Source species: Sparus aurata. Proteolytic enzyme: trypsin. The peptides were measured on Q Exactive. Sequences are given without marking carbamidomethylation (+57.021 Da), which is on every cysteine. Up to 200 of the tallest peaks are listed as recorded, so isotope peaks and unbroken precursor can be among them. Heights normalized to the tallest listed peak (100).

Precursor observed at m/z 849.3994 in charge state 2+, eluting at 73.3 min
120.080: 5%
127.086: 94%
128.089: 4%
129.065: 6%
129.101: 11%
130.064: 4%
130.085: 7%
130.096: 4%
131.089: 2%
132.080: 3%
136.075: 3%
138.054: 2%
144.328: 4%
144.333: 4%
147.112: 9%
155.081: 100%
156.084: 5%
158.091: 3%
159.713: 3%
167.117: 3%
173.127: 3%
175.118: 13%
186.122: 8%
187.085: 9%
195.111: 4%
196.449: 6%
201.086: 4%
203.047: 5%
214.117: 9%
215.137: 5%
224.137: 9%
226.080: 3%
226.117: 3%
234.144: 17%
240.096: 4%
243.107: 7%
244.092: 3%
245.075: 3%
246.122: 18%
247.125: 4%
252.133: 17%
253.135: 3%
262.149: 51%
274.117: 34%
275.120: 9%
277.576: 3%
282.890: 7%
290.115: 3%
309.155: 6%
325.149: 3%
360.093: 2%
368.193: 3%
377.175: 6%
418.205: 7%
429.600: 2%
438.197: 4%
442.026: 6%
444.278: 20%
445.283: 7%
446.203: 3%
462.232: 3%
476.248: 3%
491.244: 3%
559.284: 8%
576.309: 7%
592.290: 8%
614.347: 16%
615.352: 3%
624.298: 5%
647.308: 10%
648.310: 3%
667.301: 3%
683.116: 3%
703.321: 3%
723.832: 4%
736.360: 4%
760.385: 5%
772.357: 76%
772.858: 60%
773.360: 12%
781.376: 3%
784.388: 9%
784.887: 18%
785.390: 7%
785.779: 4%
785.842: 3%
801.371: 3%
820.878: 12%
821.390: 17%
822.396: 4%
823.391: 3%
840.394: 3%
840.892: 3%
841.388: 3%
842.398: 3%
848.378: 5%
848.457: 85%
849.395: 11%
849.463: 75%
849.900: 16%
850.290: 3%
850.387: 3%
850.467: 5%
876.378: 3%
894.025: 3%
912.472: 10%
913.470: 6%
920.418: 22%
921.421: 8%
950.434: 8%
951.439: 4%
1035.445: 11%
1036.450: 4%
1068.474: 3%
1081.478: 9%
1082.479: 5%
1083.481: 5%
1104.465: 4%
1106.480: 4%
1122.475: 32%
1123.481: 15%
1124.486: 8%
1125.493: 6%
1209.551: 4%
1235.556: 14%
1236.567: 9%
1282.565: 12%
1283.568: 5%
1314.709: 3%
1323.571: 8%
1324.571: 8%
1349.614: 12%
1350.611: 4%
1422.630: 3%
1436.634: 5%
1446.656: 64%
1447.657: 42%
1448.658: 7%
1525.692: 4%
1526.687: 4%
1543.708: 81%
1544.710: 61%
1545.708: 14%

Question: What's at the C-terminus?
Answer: Arginine, written R.

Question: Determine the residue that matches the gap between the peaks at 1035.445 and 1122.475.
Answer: Taking the difference yields 87.030, in agreement with serine (S), residue mass 87.032.

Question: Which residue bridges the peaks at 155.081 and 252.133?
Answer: The step is 97.052; proline (P) has residue mass 97.053 and matches it.

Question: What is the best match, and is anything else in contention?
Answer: GPPPNLSDCIGNVDSR
Probability: 0.99

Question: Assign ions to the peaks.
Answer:
- 155.081: b2
- 127.086: a2
- 1543.708: y14
- 772.357: y14++
- 1446.656: y13
- 1544.710: y14 13C
- 772.858: y14++ 13C
- 262.149: y2
- 1447.657: y13 13C
- 1122.475: y10
- 920.418: y8
- 252.133: b3
- 849.900: prec++ 13C
- 1123.481: y10 13C
- 1235.556: y11
- 1545.708: y14 13C2
- 175.118: y1
- 1349.614: y12
- 773.360: y14++ 13C2
- 820.878: y15++
- 849.395: prec++
- 1035.445: y9
- 647.308: y6
- 224.137: a3
- 214.117: int NV
- 1236.567: y11 13C
- 921.421: y8 13C
- 1124.486: y10 13C2
- 186.122: int NV-CO
- 559.284: b6-NH3
- 576.309: b6
- 1448.658: y13 13C2
- 309.155: int PPN
- 377.175: y3
- 1125.493: y10 13C3
- 156.084: b2 13C
- 624.298: int PPNLSD
- 1436.634: b14
- 760.385: y7
- 1526.687: y14-NH3
- 723.832: y13++
- 195.111: int PP
- 1036.450: y9 13C
- 1525.692: y14-H2O
- 128.089: a2 13C
- 1350.611: y12 13C
- 1104.465: y10-H2O
- 840.892: prec-H2O++ 13C
- 841.388: prec-H2O++ 13C2
- 446.203: b5-NH3
- 167.117: int PP-CO
- 253.135: b3 13C
- 648.310: y6 13C
- 840.394: prec-H2O++
- 158.091: y1-NH3
- 476.248: y4

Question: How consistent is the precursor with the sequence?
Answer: The calculated m/z equals 849.3992; accordingly, the error equals +0.2 ppm.

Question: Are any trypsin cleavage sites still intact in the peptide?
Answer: Missed sites: 0.

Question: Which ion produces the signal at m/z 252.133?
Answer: At m/z 252.133: b3, corresponding to the first 3 residues (GPP), charge 1+.